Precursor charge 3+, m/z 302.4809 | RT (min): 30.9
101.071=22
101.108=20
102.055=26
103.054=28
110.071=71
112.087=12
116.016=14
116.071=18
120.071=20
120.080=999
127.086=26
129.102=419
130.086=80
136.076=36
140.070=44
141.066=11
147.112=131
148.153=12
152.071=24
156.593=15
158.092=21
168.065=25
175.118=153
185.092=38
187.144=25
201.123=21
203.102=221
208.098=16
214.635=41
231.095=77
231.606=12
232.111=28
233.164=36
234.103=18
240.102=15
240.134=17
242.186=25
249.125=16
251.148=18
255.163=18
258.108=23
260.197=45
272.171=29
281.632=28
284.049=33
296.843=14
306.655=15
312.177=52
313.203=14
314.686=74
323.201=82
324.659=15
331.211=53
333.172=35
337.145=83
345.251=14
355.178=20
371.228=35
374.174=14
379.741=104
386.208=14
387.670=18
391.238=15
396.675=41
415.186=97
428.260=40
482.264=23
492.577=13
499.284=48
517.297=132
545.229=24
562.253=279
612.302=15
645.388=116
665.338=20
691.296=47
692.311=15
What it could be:
1) ITEFCHR | secure
Elemental formula: C39H60N12O11S; Calculated monoisotopic mass: 904.4225 Da; Matched intensity: 50%; Bond coverage: 6 of 6; Order taken from the database: none
Peak annotations: E immonium at 102.055, H immonium at 110.071, R-NH3 immonium at 112.087, F immonium at 120.080, y2++ at 156.593, y1-NH3 at 158.092, y1 at 175.118, a2 at 187.144, int(TE-CO) at 203.102, y3++ at 208.098, int(TE) at 231.095, y4++ at 281.632, y2 at 312.177, y5-H2O++ at 337.145, y6-H2O++ at 387.670, y6++ at 396.675, y3 at 415.186, y4-NH3 at 545.229, y4 at 562.253, y5 at 691.296

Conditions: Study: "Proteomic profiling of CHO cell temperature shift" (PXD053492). Organism of origin: Cricetulus griseus. Experimental condition: strain: CHO-K1 (monoclonal antibody producing); material: cells; medium: SFM-II; treatment: temperature shift to 31 °C. The proteins had been digested by trypsin. The instrument was Orbitrap Eclipse, and the fragmentation method was HCD.